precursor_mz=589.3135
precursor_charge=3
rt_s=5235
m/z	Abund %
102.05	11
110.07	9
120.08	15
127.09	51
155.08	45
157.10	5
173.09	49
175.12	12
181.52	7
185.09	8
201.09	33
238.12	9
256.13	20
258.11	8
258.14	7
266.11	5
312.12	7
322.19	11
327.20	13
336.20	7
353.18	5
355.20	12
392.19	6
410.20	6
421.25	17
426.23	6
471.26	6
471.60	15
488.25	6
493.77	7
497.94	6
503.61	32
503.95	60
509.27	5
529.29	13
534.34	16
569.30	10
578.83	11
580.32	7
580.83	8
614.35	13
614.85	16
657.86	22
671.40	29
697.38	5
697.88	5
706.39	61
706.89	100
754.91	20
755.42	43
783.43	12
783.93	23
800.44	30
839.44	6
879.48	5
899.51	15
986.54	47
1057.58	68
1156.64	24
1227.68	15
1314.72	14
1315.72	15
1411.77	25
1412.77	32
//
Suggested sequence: AEGPPSAVASVEHLVFR 99%
Molecular formula: C79H124N22O24
Calculated monoisotopic mass: 1764.9159 Da
Intensity explained: 80%
Organism: Toxoplasma gondii
Precursor neutral mass: 1764.919 Da
Residues whose order the peaks leave open: A1-E2
Fragment assignments: E immonium 102.05; H immonium 110.07; F immonium 120.08; internal GP-CO 127.09; internal GP 155.08; internal PS-CO 157.10; a2 173.09; y1 175.12; internal PS 185.09; b2 201.09; internal PSA-H2O 238.12; internal PSA 256.13; b3 258.11; internal SAV 258.14; y2 322.19; y5++ 336.20; internal PPSA 353.18; internal PSAV 355.20; y3 421.25; internal PSAVA 426.23; y8++ 493.77; y14+++ 503.61; y9++ 529.29; y4 534.34; y10++ 578.83; y11++ 614.35; y11++ M+1 614.85; y12++ 657.86; y5 671.40; y13-H2O++ 697.38; y13-H2O++ M+1 697.88; y13++ 706.39; y13++ M+1 706.89; y14++ 754.91; y15++ 783.43; y6 800.44; y7 899.51; y8 986.54; y9 1057.58; y10 1156.64; y11 1227.68; y12 1314.72; y12 M+1 1315.72; y13 1411.77; y13 M+1 1412.77

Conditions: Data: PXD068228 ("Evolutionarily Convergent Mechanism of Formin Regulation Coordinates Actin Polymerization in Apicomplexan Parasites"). The sample was prepared from Toxoplasma gondii ME49. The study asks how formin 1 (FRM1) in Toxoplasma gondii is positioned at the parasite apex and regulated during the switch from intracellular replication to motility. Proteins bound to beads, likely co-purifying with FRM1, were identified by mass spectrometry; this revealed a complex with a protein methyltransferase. Experimental condition: strain: ME49; extract: in-gel tryptic digest. Protease for the digest: trypsin. Instrument for these spectra: Orbitrap Eclipse.